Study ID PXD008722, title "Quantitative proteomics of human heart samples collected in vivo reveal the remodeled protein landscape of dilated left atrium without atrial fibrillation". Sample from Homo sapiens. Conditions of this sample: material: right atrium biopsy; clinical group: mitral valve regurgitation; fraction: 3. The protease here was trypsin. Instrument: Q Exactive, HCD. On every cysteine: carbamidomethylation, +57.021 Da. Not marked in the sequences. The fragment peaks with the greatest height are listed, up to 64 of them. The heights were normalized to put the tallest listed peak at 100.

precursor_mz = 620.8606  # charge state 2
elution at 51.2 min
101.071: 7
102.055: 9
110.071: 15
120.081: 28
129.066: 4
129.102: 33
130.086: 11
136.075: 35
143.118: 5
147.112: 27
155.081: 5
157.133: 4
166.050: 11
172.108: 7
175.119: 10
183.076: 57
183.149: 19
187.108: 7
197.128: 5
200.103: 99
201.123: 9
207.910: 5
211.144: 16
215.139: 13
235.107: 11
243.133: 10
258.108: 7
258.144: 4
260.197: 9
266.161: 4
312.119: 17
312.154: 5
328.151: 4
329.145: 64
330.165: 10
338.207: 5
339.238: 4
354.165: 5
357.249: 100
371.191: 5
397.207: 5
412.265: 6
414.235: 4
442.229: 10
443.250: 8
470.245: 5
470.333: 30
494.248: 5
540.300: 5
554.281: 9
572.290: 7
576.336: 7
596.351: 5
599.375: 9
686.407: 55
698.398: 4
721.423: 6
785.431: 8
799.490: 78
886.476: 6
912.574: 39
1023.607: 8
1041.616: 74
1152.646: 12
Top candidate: AQEILSQ[+0.9840]LPIK
Reliability: 0.99
Also possible: none close
Mods: deamidation on Q7
Chemical formula: C56H97N13O18
Backbone bonds with an ion: 9 of 10
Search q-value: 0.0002
Protein's organism: Homo sapiens
Observed mass: 1239.707 Da
Matched peaks: 147.11 is y1, 260.20 is y2, 357.25 is y3, 470.33 is y4, 599.38 is y5, 686.41 is y6, 799.49 is y7, 912.57 is y8, 1041.62 is y9, 200.10 is b2, 329.15 is b3, 442.23 is b4, 129.10 is y1-H2O, 130.09 is y1-NH3, 339.24 is y3-H2O, 1023.61 is y9-H2O, 1152.65 is y10-NH3, 576.34 is y10-H2O²⁺, 183.08 is b2-NH3, 312.12 is b3-NH3, 172.11 is a2, 414.24 is a4, 183.15 is int LP-CO, 201.12 is int LS, 211.14 is int LP, 215.14 is int EI-CO, 243.13 is int EI, 258.11 is int QE, 312.15 is int LSQ[+0.9840]-H2O, 330.17 is int LSQ[+0.9840], 371.19 is int QEI, 443.25 is int EILS, 101.07 is Imm-Q, 102.06 is Imm-E